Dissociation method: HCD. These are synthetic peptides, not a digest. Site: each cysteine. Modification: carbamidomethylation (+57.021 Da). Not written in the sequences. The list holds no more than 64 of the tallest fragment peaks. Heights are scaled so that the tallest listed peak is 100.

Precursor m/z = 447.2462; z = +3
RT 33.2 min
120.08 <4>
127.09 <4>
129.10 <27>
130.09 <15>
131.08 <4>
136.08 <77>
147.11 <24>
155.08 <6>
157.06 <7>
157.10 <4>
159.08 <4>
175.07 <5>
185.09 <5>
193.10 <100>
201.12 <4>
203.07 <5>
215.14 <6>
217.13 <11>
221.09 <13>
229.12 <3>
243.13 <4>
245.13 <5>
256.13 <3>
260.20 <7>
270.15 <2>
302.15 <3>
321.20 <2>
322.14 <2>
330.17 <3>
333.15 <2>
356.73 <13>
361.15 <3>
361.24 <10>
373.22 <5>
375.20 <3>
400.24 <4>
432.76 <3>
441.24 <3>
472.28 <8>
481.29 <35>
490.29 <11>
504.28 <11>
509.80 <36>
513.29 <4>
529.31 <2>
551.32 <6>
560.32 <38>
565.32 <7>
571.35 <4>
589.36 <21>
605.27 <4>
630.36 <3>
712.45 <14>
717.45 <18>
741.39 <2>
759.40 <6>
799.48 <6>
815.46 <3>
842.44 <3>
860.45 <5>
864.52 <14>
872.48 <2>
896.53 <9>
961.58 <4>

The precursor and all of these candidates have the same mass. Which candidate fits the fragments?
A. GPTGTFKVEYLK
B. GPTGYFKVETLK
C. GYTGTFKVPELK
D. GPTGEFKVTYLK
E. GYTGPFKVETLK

E - GYTGPFKVETLK. Totals of matched b and y ions: 4 for A, 10 for B, 8 for C, 4 for D and 14 for E.

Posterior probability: 99%
Ions assigned:
147.11 → y1
260.20 → y2
361.24 → y3
490.29 → y4
589.36 → y5
717.45 → y6
864.52 → y7
432.76 → y7++
961.58 → y8
481.29 → y8++
509.80 → y9++
560.32 → y10++
221.09 → b2
322.14 → b3
129.10 → y1-H2O
130.09 → y1-NH3
571.35 → y5-H2O
551.32 → y10-H2O++
361.15 → b4-H2O
605.27 → b6-H2O
193.10 → a2
441.24 → precursor-H2O+++
127.09 → internal GP-CO
131.08 → internal TG-CO
155.08 → internal GP
159.08 → internal TG
201.12 → internal VE-CO
215.14 → internal TL
217.13 → internal PF-CO
229.12 → internal VE
245.13 → internal PF
256.13 → internal TGP
302.15 → internal GPF
330.17 → internal VET
373.22 → internal PFK
504.28 → internal FKVE
120.08 → F immonium
136.08 → Y immonium